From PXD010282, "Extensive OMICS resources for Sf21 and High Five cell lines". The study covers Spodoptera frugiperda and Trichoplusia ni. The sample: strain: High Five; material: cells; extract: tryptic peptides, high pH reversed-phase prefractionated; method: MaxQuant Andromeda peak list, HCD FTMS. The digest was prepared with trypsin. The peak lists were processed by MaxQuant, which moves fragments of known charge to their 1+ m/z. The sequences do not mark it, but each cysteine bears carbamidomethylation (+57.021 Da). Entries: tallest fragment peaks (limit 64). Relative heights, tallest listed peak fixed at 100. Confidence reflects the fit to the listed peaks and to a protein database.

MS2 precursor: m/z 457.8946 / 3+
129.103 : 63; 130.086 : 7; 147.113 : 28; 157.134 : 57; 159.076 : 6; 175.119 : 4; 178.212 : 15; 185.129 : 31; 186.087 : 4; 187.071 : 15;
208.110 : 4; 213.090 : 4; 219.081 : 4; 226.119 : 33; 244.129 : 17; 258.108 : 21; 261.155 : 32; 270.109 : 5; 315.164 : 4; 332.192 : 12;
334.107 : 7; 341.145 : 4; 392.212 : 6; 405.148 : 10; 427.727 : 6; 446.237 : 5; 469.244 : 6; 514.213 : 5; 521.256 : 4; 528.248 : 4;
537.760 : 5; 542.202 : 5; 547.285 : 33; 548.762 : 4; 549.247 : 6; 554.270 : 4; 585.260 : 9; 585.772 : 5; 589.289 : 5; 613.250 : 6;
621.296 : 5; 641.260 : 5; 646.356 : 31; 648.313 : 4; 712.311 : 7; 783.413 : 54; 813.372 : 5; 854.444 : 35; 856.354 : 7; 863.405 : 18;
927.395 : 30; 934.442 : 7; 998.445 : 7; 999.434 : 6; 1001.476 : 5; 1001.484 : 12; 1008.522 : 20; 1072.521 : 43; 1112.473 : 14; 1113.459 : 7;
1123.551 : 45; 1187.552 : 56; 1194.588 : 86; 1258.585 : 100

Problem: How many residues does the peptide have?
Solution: The peptide is 13 residues long.

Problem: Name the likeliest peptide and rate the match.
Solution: IADAM(ox)AHVTNANK, 99%

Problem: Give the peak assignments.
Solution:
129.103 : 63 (y1-18); 130.086 : 7 (y1-17); 147.113 : 28 (y1); 157.134 : 57 (a2); 159.076 : 6 (internal AD-28); 175.119 : 4 (?); 178.212 : 15 (?); 185.129 : 31 (b2); 186.087 : 4 (internal NA); 187.071 : 15 (internal AD);
208.110 : 4 (?); 213.090 : 4 (?); 219.081 : 4 (internal AM(ox)); 226.119 : 33 (?); 244.129 : 17 (y2-17); 258.108 : 21 (internal ADA); 261.155 : 32 (y2); 270.109 : 5 (?); 315.164 : 4 (y3-17); 332.192 : 12 (y3);
334.107 : 7 (internal DAM(ox)); 341.145 : 4 (?); 392.212 : 6 (y7(2+)); 405.148 : 10 (internal ADAM(ox)); 427.727 : 6 (y8(2+)); 446.237 : 5 (y4); 469.244 : 6 (?); 514.213 : 5 (?); 521.256 : 4 (?); 528.248 : 4 (y10-17(2+));
537.760 : 5 (?); 542.202 : 5 (?); 547.285 : 33 (y5); 548.762 : 4 (?); 549.247 : 6 (?); 554.270 : 4 (?); 585.260 : 9 (?); 585.772 : 5 (y11-17(2+)); 589.289 : 5 (?); 613.250 : 6 (?);
621.296 : 5 (?); 641.260 : 5 (?); 646.356 : 31 (y6); 648.313 : 4 (?); 712.311 : 7 (?); 783.413 : 54 (y7); 813.372 : 5 (?); 854.444 : 35 (y8); 856.354 : 7 (?); 863.405 : 18 (?);
927.395 : 30 (?); 934.442 : 7 (?); 998.445 : 7 (?); 999.434 : 6 (?); 1001.476 : 5 (?); 1001.484 : 12 (y9); 1008.522 : 20 (y10-64); 1072.521 : 43 (y10); 1112.473 : 14 (?); 1113.459 : 7 (?);
1123.551 : 45 (y11-64); 1187.552 : 56 (y11); 1194.588 : 86 (y12-64); 1258.585 : 100 (y12)

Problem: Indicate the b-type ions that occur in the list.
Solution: b2.

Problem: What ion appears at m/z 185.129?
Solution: At m/z 185.129: b2, corresponding to the first 2 residues (IA), charge 1+.